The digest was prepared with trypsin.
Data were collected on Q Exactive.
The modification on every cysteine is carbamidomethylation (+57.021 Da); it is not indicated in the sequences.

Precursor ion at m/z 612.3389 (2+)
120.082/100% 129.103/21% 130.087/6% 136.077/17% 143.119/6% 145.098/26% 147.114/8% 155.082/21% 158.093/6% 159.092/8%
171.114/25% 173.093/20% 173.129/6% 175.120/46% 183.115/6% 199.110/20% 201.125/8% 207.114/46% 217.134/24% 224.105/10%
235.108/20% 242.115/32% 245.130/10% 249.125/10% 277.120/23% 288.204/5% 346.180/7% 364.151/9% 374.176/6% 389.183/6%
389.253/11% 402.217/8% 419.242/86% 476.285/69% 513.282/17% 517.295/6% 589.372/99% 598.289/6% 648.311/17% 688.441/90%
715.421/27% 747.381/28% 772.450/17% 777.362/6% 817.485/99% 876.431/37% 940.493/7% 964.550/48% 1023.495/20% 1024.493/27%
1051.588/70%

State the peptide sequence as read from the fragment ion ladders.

Given a precursor m/z of 612.3389 and a charge of 2+, the neutral mass equals 1222.663 Da.

y series (read from the C-terminus; start 19.018, water plus a proton):
y1 175.120: +156.102 = R
y2 288.204: +113.084 = L/I
y3 389.253: +101.049 = T
y4 476.285: +87.032 = S
y5 589.372: +113.087 = L/I
y6 688.441: +99.069 = V
y7 817.485: +129.044 = E
y8 964.550: +147.065 = F
y9 1051.588: +87.038 = S
Last y ion to whole peptide (MH+): 172.08 = a gap consistent with A + T

Sequence with mass gaps: [172.08]SFEVLSTLR. L = Leu or Ile.

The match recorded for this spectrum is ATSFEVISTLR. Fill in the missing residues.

- AT: calculated 172.085, observed 172.08
Whole peptide: calculated 1222.656 Da, measured 1222.663.

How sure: 99%
Explained peaks:
175.120	y1
288.204	y2
389.253	y3
476.285	y4
589.372	y5
688.441	y6
817.485	y7
964.550	y8
1051.588	y9
173.093	b2
158.093	y1-NH3
517.295	y9-H2O 2+
155.082	b2-H2O
242.115	b3-H2O
389.183	b4-H2O
145.098	a2
173.129	int IS-CO
183.115	int IS-H2O
201.125	int IS
207.114	int SF-CO
235.108	int SF
249.125	int FE-CO
277.120	int FE
364.151	int SFE
120.082	immonium F